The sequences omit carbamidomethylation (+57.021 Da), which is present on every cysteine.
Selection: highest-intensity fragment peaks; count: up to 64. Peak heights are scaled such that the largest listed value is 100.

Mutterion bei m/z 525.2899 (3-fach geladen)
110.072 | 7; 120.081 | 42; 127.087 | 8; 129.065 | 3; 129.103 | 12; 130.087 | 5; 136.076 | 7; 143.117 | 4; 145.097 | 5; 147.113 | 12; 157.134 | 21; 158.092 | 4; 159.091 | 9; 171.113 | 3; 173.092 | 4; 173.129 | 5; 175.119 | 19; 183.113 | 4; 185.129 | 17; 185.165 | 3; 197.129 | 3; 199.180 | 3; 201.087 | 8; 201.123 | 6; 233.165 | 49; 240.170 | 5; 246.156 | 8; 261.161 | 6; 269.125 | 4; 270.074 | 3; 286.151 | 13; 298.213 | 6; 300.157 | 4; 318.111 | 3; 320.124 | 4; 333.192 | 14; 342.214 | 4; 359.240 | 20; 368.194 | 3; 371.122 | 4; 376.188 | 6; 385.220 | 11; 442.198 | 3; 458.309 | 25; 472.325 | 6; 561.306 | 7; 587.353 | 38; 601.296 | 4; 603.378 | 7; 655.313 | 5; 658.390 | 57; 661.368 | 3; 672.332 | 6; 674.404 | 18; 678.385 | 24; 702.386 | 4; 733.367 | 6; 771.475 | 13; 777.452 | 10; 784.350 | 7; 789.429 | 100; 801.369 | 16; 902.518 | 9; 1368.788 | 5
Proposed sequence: ALIAGNEQVGFDLVK
Match confidence: 90%
Not ruled out: nothing close
Intensity explained: 20%
Bond coverage: 5 of 14
Observed mass: 1572.848 Da
Assigned peaks: 120.081 F immonium | 129.103 y1-H2O | 130.087 y1-NH3 | 147.113 y1 | 157.134 a2 | 185.129 b2 | 298.213 b3 | 678.385 y6 | 777.452 y7

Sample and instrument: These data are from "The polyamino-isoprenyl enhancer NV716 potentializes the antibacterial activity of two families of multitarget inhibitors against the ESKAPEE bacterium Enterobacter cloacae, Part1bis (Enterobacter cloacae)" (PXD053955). Organism(s): Enterobacter cloacae. Sample conditions: strain: ATCC 23355; material: cell lysate; extract: streptavidin enrichment of click-labelled proteins. Cleavage enzyme: trypsin. What were the spectra measured on? Q Exactive Plus. Fragment peaks have been charge-reduced to 1+ wherever their charge could be determined.